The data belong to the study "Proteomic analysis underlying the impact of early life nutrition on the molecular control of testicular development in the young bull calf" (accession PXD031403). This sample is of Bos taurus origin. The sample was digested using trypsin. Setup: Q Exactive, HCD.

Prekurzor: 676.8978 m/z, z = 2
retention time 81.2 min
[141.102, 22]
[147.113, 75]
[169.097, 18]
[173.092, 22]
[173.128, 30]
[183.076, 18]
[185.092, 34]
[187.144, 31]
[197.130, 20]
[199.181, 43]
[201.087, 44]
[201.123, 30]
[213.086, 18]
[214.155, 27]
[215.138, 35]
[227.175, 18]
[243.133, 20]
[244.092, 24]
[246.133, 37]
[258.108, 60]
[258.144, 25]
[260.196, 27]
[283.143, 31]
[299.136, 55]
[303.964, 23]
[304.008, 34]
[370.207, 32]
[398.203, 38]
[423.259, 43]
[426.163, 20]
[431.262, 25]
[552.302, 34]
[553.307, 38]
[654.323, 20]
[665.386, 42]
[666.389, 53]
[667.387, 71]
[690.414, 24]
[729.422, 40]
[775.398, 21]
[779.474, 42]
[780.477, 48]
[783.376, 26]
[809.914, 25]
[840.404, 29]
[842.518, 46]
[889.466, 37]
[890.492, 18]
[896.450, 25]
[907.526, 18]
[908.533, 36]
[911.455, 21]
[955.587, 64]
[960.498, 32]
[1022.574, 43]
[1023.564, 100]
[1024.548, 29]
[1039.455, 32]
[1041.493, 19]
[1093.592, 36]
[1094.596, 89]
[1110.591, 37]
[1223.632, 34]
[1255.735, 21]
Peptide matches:
- PSNVLINALGQVK [99%]
Modifications: none; Chemical formula: C60H105N17O18; Calculated monoisotopic mass: 1351.7823 Da; Precursor mass error: -1.0 ppm; Backbone bonds with an ion: 8 of 12; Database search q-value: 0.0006; Source protein: Dual specificity mitogen-activated protein kinase kinase 6 (MAP2K6, Q5E9X2); Protein's organism: Bos taurus; Order not shown by the fragments: N7-L9, G10-V12
Interpreted peaks: 147.113 -> y1; 955.587 -> y9; 299.136 -> b3; 842.518 -> y8; 729.422 -> y7; 398.203 -> b4; 185.092 -> b2; 370.207 -> a4; 431.262 -> y4; 1255.735 -> y12